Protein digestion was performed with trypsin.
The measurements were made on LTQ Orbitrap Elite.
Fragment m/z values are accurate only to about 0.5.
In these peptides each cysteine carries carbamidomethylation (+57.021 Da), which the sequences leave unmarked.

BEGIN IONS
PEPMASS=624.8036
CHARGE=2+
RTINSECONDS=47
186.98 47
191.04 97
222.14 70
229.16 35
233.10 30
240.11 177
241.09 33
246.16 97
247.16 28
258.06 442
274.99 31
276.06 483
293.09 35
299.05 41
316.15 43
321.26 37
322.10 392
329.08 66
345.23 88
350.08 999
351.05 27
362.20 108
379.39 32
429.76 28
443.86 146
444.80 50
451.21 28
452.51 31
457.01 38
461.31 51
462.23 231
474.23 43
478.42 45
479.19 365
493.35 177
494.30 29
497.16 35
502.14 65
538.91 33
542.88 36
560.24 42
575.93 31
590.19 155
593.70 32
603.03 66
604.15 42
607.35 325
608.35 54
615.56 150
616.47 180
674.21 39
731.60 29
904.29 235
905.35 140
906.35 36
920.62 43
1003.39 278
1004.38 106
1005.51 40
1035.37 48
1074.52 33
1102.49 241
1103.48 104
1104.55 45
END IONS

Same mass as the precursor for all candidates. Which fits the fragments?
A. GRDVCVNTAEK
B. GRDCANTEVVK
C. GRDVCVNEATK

Answer: B

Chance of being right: 0.99
Assigned peaks: b9 1003.39, b10 1102.49, b8 904.29, b9-H2O^2+ 493.35, precursor-H2O^2+ 615.56, b8-H2O^2+ 443.86, b8 isotope 905.35, b9 isotope 1004.38, b10 isotope 1103.48, y2 246.16, y3 345.23, b3 329.08, y9 1035.37, y4 474.23, b5 560.24, b6 674.21, y2-NH3 229.16, a10 1074.52